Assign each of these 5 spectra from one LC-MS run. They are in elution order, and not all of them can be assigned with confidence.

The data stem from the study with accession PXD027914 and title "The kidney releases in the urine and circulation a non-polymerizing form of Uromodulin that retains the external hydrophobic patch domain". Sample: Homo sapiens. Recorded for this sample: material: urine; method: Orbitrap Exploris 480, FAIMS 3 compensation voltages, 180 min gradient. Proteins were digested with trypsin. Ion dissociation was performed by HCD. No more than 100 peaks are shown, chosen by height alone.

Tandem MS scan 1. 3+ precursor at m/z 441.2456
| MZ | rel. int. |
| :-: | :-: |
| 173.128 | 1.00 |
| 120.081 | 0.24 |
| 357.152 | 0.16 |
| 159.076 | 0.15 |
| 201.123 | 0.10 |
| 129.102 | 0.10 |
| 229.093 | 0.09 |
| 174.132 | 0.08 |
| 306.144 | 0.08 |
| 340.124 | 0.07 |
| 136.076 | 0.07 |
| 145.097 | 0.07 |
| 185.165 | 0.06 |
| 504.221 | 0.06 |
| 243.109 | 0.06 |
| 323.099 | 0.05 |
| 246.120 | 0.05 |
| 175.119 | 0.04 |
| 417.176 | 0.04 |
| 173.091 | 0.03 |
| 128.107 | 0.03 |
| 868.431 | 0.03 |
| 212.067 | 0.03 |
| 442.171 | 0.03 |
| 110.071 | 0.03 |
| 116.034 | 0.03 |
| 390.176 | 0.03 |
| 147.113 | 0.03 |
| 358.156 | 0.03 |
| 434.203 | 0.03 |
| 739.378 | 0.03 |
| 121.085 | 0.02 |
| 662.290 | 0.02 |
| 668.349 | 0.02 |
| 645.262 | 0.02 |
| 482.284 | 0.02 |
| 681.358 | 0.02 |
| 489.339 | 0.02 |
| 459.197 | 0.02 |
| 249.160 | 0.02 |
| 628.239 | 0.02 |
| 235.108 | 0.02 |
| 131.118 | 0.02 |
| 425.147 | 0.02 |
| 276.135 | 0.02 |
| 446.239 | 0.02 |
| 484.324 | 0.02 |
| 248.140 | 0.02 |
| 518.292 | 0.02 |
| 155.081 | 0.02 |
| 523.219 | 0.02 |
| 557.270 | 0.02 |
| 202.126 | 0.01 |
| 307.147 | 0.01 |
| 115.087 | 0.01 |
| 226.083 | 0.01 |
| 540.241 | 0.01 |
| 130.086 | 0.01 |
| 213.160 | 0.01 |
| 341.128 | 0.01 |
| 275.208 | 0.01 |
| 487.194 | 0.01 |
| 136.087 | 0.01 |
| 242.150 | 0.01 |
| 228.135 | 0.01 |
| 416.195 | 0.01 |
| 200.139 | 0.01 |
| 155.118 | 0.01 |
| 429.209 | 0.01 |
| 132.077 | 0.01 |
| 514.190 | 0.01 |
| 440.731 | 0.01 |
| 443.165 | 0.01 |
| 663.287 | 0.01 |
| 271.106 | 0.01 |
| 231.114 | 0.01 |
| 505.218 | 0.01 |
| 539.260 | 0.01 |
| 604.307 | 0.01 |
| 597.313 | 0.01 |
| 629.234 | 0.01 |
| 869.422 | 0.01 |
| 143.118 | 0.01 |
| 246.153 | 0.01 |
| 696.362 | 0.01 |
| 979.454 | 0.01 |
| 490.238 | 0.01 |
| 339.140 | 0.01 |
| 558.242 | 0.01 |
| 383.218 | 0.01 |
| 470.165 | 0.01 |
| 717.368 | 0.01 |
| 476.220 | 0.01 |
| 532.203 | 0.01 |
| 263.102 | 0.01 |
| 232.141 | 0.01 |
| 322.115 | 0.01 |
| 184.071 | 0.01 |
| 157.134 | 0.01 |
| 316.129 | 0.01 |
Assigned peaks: {"185.165": "a2", "175.119": "y1", "868.431": "y8", "110.071": "imm. H", "739.378": "y7", "668.349": "y6", "482.284": "y4", "213.160": "b2", "597.313": "y5", "246.153": "y2", "979.454": "y9-NH3", "490.238": "y9-NH3++", "383.218": "y3"}
Best hit: VILQEAADVHAR
Assignment confidence: high, 90%
Matched intensity: 8%
Bonds covered: 9 of 11
Organism: Homo sapiens
Neutral mass: 1320.715 Da

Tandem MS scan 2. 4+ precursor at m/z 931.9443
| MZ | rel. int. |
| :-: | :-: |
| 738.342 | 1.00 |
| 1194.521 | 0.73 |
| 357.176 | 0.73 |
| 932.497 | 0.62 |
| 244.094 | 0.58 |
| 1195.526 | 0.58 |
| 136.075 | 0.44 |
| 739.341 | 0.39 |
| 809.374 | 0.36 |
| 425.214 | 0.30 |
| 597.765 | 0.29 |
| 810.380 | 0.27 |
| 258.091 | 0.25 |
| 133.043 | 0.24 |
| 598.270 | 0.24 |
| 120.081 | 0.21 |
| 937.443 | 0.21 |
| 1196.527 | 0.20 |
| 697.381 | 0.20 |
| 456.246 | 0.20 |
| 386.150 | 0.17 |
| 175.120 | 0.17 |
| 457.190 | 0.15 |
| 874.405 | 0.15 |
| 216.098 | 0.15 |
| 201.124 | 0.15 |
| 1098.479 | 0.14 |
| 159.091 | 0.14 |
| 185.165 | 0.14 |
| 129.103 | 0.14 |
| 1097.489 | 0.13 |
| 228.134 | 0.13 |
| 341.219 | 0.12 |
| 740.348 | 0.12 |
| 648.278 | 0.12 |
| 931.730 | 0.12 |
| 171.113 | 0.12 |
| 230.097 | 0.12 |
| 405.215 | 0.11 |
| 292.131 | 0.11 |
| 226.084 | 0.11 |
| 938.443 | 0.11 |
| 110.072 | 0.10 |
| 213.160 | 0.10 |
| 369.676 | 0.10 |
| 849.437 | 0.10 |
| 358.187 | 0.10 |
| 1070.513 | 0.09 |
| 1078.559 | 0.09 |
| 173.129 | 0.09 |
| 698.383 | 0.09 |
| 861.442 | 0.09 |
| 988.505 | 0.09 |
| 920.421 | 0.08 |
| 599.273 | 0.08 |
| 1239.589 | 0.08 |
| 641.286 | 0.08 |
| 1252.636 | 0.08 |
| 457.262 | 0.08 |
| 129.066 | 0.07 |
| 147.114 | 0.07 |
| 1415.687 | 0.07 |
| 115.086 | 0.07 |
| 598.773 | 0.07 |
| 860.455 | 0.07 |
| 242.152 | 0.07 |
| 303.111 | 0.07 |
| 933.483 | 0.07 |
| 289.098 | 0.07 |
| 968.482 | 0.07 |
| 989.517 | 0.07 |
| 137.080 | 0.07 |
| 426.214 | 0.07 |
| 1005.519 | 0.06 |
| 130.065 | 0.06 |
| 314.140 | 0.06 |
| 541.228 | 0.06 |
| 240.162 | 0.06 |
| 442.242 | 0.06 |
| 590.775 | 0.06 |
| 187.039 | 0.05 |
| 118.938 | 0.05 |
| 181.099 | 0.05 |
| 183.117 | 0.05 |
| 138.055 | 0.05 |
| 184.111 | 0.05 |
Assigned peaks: {"738.342": "y6", "1194.521": "y10", "357.176": "b3", "244.094": "b2", "1195.526": "y10 isotope", "136.075": "imm. Y", "739.341": "y6 isotope", "809.374": "y7", "425.214": "y3", "597.765": "y10++", "810.380": "y7 isotope", "258.091": "int. PC[+57.0215]", "133.043": "imm. C(cam)", "598.270": "y10++ isotope", "120.081": "imm. F", "937.443": "y8", "1196.527": "y10 2nd isotope", "697.381": "b6", "456.246": "b4", "386.150": "int. PC[+57.0215]Q", "175.120": "y1", "457.190": "int. PC[+57.0215]QA", "216.098": "a2", "1098.479": "y18++", "185.165": "int. LV-CO", "1097.489": "y9", "228.134": "int. VQ", "341.219": "int. LVQ", "740.348": "y6 2nd isotope", "648.278": "y11++", "171.113": "int. GL", "230.097": "int. PC[+57.0215]-CO", "405.215": "int. QLY", "292.131": "int. YQ", "226.084": "b2-H2O", "938.443": "y8 isotope", "213.160": "int. LV", "369.676": "y6++", "1078.559": "b18++", "698.383": "b6 isotope", "988.505": "b8", "920.421": "y8-NH3", "599.273": "y10++ 3rd isotope", "641.286": "y5", "598.773": "y10++ 2nd isotope", "860.455": "b7", "242.152": "int. QL", "289.098": "int. C[+57.0215]Q", "989.517": "b8 isotope", "137.080": "imm. Y isotope", "426.214": "y3 isotope", "442.242": "int. GEVR"}
Best hit: NELVQLYQVGEVRPFYYGLC[+57.0215]TPC[+57.0215]QAPTN[+0.9840]YSR picked at isotope +1
Assignment confidence: high, 90%
Matched intensity: 77%
Bonds covered: 17 of 30
Organism: Homo sapiens
Neutral mass: 3723.748 Da (M+1 peak)

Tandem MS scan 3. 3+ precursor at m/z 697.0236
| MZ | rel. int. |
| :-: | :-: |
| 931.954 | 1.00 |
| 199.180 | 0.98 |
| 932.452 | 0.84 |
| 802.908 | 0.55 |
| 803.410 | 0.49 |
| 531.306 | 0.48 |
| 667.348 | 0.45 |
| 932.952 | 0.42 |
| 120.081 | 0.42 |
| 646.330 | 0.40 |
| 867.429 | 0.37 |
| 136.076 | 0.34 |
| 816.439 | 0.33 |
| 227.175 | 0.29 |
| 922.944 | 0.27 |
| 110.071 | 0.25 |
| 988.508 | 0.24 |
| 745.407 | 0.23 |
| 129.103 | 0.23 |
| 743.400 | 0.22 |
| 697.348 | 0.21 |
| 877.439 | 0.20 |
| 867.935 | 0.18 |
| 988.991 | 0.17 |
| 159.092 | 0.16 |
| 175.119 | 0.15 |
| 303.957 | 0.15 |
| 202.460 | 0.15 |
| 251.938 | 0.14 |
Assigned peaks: {"931.954": "y17++", "199.180": "a2", "932.452": "y17++ isotope", "802.908": "y15++", "803.410": "y15++ isotope", "531.306": "y4", "667.348": "y12++", "932.952": "y17++ 2nd isotope", "646.330": "y5", "867.429": "y16++", "816.439": "y7", "227.175": "b2", "922.944": "y17-H2O++", "745.407": "y6", "867.935": "y16++ isotope", "159.092": "imm. W", "175.119": "y1"}
Best hit: LIEEGVDVPEGLAVDWIGR, carrying a sodium ion in place of a proton (+21.982 Da) at an undetermined site
Assignment confidence: high, 90%
Organism: Homo sapiens
Neutral mass: 2088.049 Da

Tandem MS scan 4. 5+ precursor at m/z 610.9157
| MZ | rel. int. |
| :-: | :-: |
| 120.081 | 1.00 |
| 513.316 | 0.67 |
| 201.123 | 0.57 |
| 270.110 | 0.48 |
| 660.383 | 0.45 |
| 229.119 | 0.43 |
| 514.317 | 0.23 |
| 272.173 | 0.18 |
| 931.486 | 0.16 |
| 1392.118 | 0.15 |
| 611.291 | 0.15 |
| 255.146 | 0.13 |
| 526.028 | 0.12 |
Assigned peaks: {"120.081": "imm. F", "513.316": "y5", "201.123": "a2", "270.110": "int. PGD", "660.383": "y6", "229.119": "b2", "514.317": "y5 isotope", "272.173": "y2", "255.146": "y2-NH3"}
Best hit: N[+0.9840]LSSLESVQLDHNQLETLPGDVFGALPR
Assignment confidence: low, 55%
Neutral mass: 3049.542 Da

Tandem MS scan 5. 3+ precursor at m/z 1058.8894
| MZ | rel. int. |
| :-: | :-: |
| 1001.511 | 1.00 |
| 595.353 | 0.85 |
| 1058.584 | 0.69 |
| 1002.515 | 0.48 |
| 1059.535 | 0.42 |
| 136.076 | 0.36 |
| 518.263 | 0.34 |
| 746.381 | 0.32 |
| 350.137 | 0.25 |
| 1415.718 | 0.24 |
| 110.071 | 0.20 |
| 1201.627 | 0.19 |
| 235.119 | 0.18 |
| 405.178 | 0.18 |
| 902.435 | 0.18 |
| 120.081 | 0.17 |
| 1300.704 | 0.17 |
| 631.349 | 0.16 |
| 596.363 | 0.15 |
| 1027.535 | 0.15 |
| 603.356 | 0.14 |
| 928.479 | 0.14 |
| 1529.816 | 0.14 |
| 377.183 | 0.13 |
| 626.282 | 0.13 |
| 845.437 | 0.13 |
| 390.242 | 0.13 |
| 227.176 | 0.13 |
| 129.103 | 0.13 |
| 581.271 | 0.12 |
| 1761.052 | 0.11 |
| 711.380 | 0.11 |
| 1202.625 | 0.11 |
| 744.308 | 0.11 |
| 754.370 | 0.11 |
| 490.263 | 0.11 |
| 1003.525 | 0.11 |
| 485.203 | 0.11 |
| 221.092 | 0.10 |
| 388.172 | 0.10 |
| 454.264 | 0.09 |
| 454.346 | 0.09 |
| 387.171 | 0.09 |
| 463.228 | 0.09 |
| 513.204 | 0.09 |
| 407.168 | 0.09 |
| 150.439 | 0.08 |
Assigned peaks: {"1001.511": "y9", "595.353": "y5", "1002.515": "y9 isotope", "136.076": "imm. Y", "518.263": "int. PGSYI", "350.137": "b3", "1415.718": "y13", "110.071": "imm. H", "1201.627": "y11", "235.119": "int. PH", "405.178": "int. PGSY", "902.435": "b7", "1300.704": "y12", "631.349": "int. PGSYII", "390.242": "int. YLL", "227.176": "int. LL", "129.103": "y1-H2O", "1202.625": "y11 isotope", "1003.525": "y9 2nd isotope", "485.203": "a4", "221.092": "b2", "463.228": "int. DPHI", "513.204": "b4", "407.168": "int. PGHD"}
Best hit: YGEYYLLLLPGSYIIN[+0.9840]VTVPGHDPHITK picked at isotope +1
Assignment confidence: high, 90%
Matched intensity: 60%
Bonds covered: 9 of 27
Organism: Homo sapiens
Neutral mass: 3173.646 Da (M+1 peak)